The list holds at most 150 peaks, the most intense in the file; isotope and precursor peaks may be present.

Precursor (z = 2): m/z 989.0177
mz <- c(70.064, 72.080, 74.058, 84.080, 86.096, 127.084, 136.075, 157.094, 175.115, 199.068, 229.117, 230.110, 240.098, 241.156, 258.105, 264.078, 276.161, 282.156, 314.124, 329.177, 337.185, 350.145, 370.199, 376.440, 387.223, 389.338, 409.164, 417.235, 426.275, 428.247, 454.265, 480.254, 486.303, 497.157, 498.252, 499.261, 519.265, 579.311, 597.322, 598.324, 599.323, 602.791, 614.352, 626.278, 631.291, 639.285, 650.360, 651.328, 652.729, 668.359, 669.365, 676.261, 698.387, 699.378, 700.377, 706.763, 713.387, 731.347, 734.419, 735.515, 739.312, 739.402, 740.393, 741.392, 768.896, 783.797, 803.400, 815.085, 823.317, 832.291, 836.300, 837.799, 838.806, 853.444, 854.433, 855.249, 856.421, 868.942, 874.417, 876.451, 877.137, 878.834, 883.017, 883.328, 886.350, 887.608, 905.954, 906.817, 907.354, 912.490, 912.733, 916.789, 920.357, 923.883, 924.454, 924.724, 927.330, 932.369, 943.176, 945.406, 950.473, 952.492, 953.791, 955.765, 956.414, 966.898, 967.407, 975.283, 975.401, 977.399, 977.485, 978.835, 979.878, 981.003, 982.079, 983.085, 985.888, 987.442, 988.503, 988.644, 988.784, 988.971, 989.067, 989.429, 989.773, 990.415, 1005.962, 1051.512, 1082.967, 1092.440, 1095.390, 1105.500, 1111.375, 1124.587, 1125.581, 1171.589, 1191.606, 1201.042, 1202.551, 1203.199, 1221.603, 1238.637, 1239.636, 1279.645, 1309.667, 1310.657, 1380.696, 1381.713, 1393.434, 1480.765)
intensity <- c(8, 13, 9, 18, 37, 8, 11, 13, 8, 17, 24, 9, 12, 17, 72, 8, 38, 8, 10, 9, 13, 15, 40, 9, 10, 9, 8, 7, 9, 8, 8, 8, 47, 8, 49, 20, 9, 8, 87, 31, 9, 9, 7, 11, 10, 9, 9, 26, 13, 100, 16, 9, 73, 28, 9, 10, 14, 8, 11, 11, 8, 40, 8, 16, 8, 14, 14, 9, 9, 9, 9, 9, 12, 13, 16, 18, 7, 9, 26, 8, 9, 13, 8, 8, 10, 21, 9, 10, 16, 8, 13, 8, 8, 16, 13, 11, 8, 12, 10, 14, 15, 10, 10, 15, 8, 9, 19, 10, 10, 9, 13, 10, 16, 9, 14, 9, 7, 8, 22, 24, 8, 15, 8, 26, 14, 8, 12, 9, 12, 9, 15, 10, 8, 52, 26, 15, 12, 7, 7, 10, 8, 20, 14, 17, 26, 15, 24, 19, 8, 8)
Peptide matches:
#1 (fo)-IVEQVAANPTDIPDPITR (fairly confident, 90%)
Precursor error: -0.3 ppm
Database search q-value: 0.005
Source protein: Copper-containing nitrite reductase (aniA, I3R6L2)
Residues: 51-68
Protein's organism: Haloferax mediterranei
Fragment assignments:
b_6: 668.359
b_5: 597.322
y_6: 698.387
y_10: 1124.587
b_4: 498.252
y_4: 486.303
b_7: 739.402
b_3: 370.199
y_2: 276.161
imm. L/I: 86.096
b_5 iso1: 598.324
b_6-17: 651.328
y_12: 1309.667
y_10 iso1: 1125.581
y_13: 1380.696
y_11: 1238.637
b_2: 241.156
b_12: 1279.645
b_6 iso1: 669.365
b_9: 950.473
y_11 iso1: 1239.636
imm. V: 72.080
b_8: 853.444
imm. T: 74.058
b_6-18: 650.360
b_5 iso2: 599.323
y_16(2+): 868.942
b_4-18: 480.254
y_1: 175.115
y_11-17: 1221.603
y_14(2+): 740.393
imm. P: 70.064
b_5-18: 579.311

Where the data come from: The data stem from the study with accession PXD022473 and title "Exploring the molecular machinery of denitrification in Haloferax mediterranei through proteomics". The analysed material came from Haloferax mediterranei ATCC 33500. The sample: strain: R-4 (ATCC 33500); material: membrane fraction (detergent micelles); genotype: wild type; treatment: anaerobic with 50 mM nitrate (denitrifying); time: 6 days anaerobic incubation; medium: 20% salt water with 0.5% yeast extract; extract: Triton X-100 solubilised membrane proteins; method: reversed-phase peptide LC, positive ESI QTOF, Auto MS/MS. Peptides were produced with trypsin as the protease. Fragmentation was carried out by CID.